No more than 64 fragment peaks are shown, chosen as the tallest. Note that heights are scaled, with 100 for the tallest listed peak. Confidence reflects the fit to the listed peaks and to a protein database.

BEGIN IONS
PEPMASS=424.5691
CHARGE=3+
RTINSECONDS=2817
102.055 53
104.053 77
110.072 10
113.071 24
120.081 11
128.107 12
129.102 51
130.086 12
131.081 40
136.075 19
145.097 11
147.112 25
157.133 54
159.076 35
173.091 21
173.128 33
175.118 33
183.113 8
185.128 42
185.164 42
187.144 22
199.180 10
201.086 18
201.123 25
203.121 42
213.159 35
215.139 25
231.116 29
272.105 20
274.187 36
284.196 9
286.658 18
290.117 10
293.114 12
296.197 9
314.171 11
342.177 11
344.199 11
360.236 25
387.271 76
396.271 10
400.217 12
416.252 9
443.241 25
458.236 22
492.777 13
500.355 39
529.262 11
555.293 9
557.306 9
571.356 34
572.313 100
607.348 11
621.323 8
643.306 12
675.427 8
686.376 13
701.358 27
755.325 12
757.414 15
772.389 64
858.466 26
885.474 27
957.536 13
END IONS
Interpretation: KEAAENELIVR 99%
Modified residues: none
Molecular formula: C54H94N16O19
Error: -2.1 ppm
Cleavages seen: 7 of 10
What each peak is: E immonium 102.06, y1 175.12, y2 274.19, y3 387.27, b4 400.22, y4 500.36, b5 529.26, b6 643.31, b7-NH3 755.33
Likely co-fragmented peptide: GTMVLAEPDGRK, charge 3, m/z 425.22; its peaks: y1 147.11, b2 159.08, b3 290.12, y3 360.24, y5 572.31, y6 701.36, y7 772.39, y8 885.47

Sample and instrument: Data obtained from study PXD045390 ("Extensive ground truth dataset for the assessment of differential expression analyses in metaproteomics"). The peptides come from proteins digested with trypsin. Peptides were fragmented with HCD and the spectra were recorded on Orbitrap Exploris 480.